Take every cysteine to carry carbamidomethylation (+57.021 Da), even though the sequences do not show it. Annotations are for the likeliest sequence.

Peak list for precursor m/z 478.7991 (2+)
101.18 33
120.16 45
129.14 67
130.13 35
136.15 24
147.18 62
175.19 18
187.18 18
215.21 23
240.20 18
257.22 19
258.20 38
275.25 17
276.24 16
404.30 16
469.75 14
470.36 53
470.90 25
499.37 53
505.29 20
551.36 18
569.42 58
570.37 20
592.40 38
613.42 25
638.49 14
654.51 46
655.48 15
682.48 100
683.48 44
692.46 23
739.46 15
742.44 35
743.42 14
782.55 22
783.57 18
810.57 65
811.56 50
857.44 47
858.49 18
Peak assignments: y1 = 147.18, y2 = 275.25, b5 = 569.42, b6 = 682.48, b7 = 810.57, y2-18 = 257.22, b5-18 = 551.36, a1 or y1-18 = 129.14, y7-18 or a7 = 782.55, prec-18^2 = 469.75, b5 M+1 = 570.37, b6 M+1 = 683.48
First choice: RPLTTLQK
Reliability: 90%
Precursor error: +2.3 ppm
Species: Nitrosopumilus maritimus
Stretches of unproven order: R1-T5

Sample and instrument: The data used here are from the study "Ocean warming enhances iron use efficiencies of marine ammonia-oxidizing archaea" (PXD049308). This one is from Nitrosopumilus maritimus SCM1. Recorded for this sample: strain: SCM1; material: whole cells; medium: trace metal clean medium with 1 mM ammonia. Digestion was done with trypsin. Mass spectrometer: Orbitrap Fusion. MS2 resolution: low (0.5 m/z tolerance).